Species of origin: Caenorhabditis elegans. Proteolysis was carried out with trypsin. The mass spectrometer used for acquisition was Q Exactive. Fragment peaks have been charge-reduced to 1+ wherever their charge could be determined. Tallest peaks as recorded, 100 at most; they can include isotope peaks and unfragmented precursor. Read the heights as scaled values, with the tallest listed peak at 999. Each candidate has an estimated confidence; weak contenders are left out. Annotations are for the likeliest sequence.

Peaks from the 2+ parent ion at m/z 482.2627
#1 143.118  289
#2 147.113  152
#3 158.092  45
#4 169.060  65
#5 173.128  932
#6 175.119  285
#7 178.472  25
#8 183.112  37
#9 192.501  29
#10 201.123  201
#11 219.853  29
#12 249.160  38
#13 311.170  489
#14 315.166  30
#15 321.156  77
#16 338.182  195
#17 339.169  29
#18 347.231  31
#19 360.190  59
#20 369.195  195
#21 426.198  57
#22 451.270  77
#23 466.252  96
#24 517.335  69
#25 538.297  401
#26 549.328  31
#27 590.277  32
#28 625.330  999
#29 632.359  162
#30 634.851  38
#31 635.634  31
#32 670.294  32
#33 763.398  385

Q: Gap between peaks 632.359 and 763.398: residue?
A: Taking the difference yields 131.039, in agreement with methionine (M), residue mass 131.040.

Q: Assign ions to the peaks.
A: y1+ +K 147.113, y3+ +TV 347.231, y5+ +GL 517.335, y6+ +D 632.359, y7+ +M 763.398, b2+ +SL 201.123, b2-H2O+ 183.112, a2+ 173.128

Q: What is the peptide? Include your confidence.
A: SLMDGLTVK - 98%

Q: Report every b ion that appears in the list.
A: b2.

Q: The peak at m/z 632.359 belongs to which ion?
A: m/z 632.359 is y6+: the last 6 residues (DGLTVK), charge 1+.